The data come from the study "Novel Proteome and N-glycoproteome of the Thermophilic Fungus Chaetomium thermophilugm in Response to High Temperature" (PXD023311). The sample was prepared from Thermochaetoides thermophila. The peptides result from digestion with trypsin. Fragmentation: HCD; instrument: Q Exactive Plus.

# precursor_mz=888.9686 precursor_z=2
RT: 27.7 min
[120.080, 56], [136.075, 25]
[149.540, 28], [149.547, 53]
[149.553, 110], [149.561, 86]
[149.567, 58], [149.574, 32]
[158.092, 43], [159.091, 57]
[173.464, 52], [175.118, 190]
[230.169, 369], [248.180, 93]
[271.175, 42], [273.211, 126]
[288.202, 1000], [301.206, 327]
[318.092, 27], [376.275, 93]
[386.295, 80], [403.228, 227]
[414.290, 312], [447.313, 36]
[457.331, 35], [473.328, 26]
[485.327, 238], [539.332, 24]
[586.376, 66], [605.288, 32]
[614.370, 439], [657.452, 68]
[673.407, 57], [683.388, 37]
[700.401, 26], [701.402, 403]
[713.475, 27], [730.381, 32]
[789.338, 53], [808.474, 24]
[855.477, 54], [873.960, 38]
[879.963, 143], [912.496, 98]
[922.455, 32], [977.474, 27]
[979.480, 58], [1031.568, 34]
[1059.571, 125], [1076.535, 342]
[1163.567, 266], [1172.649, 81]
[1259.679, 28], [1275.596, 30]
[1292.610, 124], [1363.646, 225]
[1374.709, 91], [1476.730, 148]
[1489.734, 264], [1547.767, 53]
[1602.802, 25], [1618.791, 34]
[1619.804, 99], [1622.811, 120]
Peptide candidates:
  (tmt)-ALAESPGGFLSDDLR, high
Mods: a TMT 6/10/11-plex tag on the N-terminus; Matched intensity: 81%; Cleavages seen: 14 of 14; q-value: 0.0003; Protein: Rab GTPase activator-like protein (CTHT_0029820, G0S8G7); Protein positions: 66-80; Protein's organism: Chaetomium thermophilum; Stretches of unproven order: none
Annotation:
y2	288.20
b4	614.37
b5	701.40
intact tag	230.17
y10	1076.54
b1	301.21
b2	414.29
y11	1163.57
b13	1489.73
b3	485.33
y3	403.23
y13	1363.65
y1	175.12
y14	1476.73
parent-H2O 2+	879.96
a1	273.21
b9	1059.57
y12	1292.61
b8	912.50
b12	1374.71
b10	1172.65
a2	386.30
a4	586.38
y9	979.48
a5	673.41
imm. F	120.08
b7	855.48
y1-NH3	158.09
y2-NH3	271.18
b5-H2O	683.39
a3	457.33
a9	1031.57
y5	605.29
y8	922.46
b11	1259.68
internal-SDD	318.09